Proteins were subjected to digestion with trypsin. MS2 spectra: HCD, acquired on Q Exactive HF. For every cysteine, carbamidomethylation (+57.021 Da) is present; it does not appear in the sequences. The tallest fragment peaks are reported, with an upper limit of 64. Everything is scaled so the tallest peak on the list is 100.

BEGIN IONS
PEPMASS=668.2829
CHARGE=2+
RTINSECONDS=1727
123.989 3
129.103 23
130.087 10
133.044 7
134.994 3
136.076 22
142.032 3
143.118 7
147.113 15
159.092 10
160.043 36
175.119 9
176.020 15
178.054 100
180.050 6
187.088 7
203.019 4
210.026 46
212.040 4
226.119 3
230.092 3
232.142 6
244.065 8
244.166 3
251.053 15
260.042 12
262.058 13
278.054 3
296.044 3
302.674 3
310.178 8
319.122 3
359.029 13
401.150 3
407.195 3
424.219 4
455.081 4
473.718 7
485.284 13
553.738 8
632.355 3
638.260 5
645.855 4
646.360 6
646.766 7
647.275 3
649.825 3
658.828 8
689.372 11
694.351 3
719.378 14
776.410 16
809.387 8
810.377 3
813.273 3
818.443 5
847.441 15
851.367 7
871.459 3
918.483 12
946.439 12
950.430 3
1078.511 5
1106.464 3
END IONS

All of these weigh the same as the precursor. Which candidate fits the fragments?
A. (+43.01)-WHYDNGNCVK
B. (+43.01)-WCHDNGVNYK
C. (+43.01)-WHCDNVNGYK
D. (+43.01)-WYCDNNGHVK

B fits best. Matched b and y ions: 4 for A, 11 for B, 7 for C and 4 for D.

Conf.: highly likely
Annotation: y1-H2O 129.10 | y1-NH3 130.09 | imm(C(cam)) 133.04 | imm(Y) 136.08 | y1 147.11 | imm(W) 159.09 | b1 230.09 | y2 310.18 | y3-NH3 407.20 | y3 424.22 | y8^2 473.72 | y9^2 553.74 | y6 694.35 | y7 809.39 | b6 813.27 | y8 946.44 | y9 1106.46